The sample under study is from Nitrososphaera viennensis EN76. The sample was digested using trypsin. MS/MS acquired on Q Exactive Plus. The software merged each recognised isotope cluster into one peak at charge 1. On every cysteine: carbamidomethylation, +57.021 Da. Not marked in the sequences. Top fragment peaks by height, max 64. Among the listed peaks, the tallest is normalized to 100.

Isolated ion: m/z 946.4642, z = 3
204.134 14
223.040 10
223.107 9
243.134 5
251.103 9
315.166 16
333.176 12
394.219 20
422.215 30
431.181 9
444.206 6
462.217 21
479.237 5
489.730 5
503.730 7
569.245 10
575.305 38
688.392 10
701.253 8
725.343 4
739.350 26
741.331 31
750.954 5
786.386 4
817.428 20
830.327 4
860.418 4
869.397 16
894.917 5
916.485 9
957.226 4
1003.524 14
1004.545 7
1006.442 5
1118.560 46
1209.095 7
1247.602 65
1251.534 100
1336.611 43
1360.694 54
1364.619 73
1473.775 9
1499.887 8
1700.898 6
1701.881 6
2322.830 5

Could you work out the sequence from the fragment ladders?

From precursor m/z 946.4642 and charge 3+, the neutral mass comes to 2836.371 Da.

y ladder as read from the C-terminus, with water plus a proton (19.018) as the base:
y2 204.134: +185.116 = maybe G + K; order not shown
y3 333.176: +129.042 = E
y4 462.217: +129.041 = E
y5 575.305: +113.088 = L/I
y6 688.392: +113.087 = L/I
y7 817.428: +129.036 = E
y8 916.485: +99.057 = V
y9 1003.524: +87.039 = S
y10 1118.560: +115.036 = D
y11 1247.602: +129.042 = E
y12 1360.694: +113.092 = L/I
y13 1473.775: +113.081 = L/I
y15 1700.898: +227.123 = maybe A + R, or L/I + N, or Q + V; order not shown
Step from the last y ion to MH+: 1136.48 = unidentified residues

b ions read from the N-terminal end; the starting point is a proton (1.007):
b(n) 422.215: +421.208 = unidentified residues
b(n) 479.237: +57.022 = G
b(n) 741.331: +262.094 = maybe D + F, or M + M; order not shown
b(n) 869.397: +128.066 = Q
b(n) 1006.442: +137.045 = H
b(n) 1251.534: +245.092 = maybe M + N; order not shown
b(n) 1364.619: +113.085 = L/I

Across the two ladders, b 1006.442 to the complement of y 1700.898: 131.05 = M
Across the two ladders, b 1251.534 to the complement of y 1700.898: 114.05 = N

From these steps alone: [421.208 Da]G[262.094 Da]QHMNLLLEDSVELLEE[185.116 Da]. I and L are not distinguished.

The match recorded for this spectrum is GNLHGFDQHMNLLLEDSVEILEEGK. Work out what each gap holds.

- GNLH: calculated 421.207, observed 421.208
- FD: calculated 262.095, observed 262.094
- GK: calculated 185.116, observed 185.116
The whole peptide comes to 2836.370 Da, against 2836.371 measured.

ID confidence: 0.99
Peak assignments: 204.134 is y2; 243.134 is internal LE; 315.166 is y3-H2O; 333.176 is y3; 394.219 is a4; 422.215 is b4; 444.206 is y4-H2O; 462.217 is y4; 479.237 is b5; 503.730 is b9++; 569.245 is b10++; 575.305 is y5; 688.392 is y6; 739.350 is b13++; 741.331 is b7; 817.428 is y7; 860.418 is b15++; 869.397 is b8; 916.485 is y8; 1003.524 is y9; 1006.442 is b9; 1118.560 is y10; 1247.602 is y11; 1251.534 is b11; 1360.694 is y12; 1364.619 is b12; 1473.775 is y13; 1700.898 is y15